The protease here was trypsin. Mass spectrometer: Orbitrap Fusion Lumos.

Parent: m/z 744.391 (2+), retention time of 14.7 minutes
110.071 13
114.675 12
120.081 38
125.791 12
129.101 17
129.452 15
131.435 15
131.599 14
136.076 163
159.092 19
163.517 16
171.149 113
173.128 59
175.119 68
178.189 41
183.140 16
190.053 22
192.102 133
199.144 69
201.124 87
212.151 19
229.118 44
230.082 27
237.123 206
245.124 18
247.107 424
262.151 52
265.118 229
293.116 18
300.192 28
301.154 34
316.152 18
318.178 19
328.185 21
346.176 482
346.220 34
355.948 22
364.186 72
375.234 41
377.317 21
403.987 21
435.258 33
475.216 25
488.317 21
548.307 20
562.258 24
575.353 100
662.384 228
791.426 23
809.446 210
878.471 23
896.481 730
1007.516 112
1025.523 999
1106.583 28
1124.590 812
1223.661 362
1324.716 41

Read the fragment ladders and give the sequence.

The precursor ion (m/z 744.391, charge 2+) has a neutral mass of 1486.767 Da.

y ladder from the C-terminus, baseline water + proton = 19.018:
y1 175.119: +156.101 = R
y2 262.151: +87.032 = S
y3 375.234: +113.083 = L/I
y4 488.317: +113.083 = L/I
y5 575.353: +87.036 = S
y6 662.384: +87.031 = S
y7 809.446: +147.062 = F
y8 896.481: +87.035 = S
y9 1025.523: +129.042 = E
y10 1124.590: +99.067 = V
y11 1223.661: +99.071 = V
y12 1324.716: +101.055 = T
From the end of the y ladder to the whole peptide (MH+): 163.06 = Y

b series, read from the N-terminus, beginning at a proton (1.007):
b2 265.118: +264.111 = perhaps T + Y (order unknown)
b3 364.186: +99.068 = V

For the matched peptide, YTVVESFSSLLSR, the calculated mass is 1486.767 Da. The ladders do not distinguish L from I.

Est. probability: 0.99
Peak labels:
y9+ 1025.523
y10+ 1124.590
y8+ 896.481
b3-H2O+ 346.176
b2-H2O+ 247.107
y11+ 1223.661
b2+ 265.118
y6+ 662.384
y7+ 809.446
a2+ 237.123
immonium Y 136.076
int VV-CO 171.149
y9-H2O+ 1007.516
y5+ 575.353
int TV 201.124
b3+ 364.186
int VV 199.144
y1+ 175.119
int TV-CO 173.128
y2+ 262.151
int VE 229.118
y12+ 1324.716
y3+ 375.234
immonium F 120.081
y10-H2O+ 1106.583
int TVV 300.192
y8-H2O+ 878.471
y4+ 488.317
int VVE 328.185
int VES 316.152
y2-NH3+ 245.124